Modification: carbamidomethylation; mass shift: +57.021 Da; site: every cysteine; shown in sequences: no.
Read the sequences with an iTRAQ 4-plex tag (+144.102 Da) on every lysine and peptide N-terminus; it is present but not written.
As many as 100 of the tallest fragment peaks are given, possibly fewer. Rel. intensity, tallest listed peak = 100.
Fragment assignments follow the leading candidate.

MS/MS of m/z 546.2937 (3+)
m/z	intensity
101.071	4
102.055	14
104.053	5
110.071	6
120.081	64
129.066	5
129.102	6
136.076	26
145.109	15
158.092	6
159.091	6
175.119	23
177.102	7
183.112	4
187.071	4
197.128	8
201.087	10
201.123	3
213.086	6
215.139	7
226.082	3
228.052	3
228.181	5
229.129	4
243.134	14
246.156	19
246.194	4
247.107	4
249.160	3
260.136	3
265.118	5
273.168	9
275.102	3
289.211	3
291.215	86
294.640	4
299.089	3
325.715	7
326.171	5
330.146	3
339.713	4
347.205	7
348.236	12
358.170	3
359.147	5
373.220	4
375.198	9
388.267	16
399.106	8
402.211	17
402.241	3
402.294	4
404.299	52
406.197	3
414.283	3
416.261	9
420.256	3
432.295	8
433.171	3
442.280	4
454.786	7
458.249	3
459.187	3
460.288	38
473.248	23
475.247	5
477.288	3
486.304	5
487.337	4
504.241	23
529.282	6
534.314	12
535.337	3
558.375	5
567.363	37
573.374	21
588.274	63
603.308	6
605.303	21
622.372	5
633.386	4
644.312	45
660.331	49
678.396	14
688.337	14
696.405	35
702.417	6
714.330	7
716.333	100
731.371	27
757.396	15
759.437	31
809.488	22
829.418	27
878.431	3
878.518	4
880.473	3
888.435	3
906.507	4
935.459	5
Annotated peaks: y1 175.12, y3 375.20, y4 504.24, y5 603.31, y6 660.33, y7 731.37, y8 878.43, y9 935.46, b1 246.16, b2 347.21, b3 460.29, b4 573.37, b5 702.42, b6 759.44, b7 906.51, y1-NH3 158.09, y2-NH3 229.13, y3-NH3 358.17, b3-H2O 442.28, a3 432.30, imm. E 102.06, imm. F 120.08, whole tag 145.11
Top hit: TTLLEGFAGVEEAR
P(correct): 0.99
Molecular formula: C69[13C]3H117N18[15N]O24; Calculated monoisotopic mass: 1635.8590 Da; Share of listed intensity explained: 30%; Backbone bonds with an ion: 12 of 13; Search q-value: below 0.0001; Protein: Nuclear pore complex protein Nup214 (Nup214, Q80U93); Residues: 764-777; Organism: Mus musculus; Neutral mass: 1635.859 Da

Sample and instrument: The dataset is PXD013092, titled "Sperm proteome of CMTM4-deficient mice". Organism of origin: Mus musculus. Recorded for this sample: material: sperm; itraq mix: Cmtm4 knockout and wild type. Proteins were cut into peptides with trypsin. The experiment used Q Exactive as its mass spectrometer.